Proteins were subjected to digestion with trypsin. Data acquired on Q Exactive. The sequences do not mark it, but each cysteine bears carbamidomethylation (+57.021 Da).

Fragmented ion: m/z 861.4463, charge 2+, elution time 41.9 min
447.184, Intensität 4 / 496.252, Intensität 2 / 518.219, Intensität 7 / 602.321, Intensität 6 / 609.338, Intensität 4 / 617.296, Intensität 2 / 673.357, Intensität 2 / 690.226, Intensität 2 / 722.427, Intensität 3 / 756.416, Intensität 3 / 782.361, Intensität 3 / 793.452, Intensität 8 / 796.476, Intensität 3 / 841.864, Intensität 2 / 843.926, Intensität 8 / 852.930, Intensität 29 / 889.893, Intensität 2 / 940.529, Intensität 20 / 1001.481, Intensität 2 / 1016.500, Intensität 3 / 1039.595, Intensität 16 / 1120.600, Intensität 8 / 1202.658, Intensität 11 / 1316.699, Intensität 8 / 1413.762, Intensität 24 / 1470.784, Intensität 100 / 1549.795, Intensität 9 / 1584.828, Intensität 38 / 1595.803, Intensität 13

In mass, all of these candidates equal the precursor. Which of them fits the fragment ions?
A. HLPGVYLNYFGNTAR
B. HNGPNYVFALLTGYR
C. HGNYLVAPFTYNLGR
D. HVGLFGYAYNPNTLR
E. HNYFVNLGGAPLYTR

Choice B (HNGPNYVFALLTGYR). Looking at matched b and y ions, we get 1 for A, 12 for B, 2 for C, 1 for D and 2 for E.

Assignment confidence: 0.99
Labelled peaks:
496.25  y4
609.34  y5
722.43  y6
782.36  b7
793.45  y7
852.93  precursor-NH3++
940.53  y8
1039.60  y9
1202.66  y10
1316.70  y11
1413.76  y12
1470.78  y13
1584.83  y14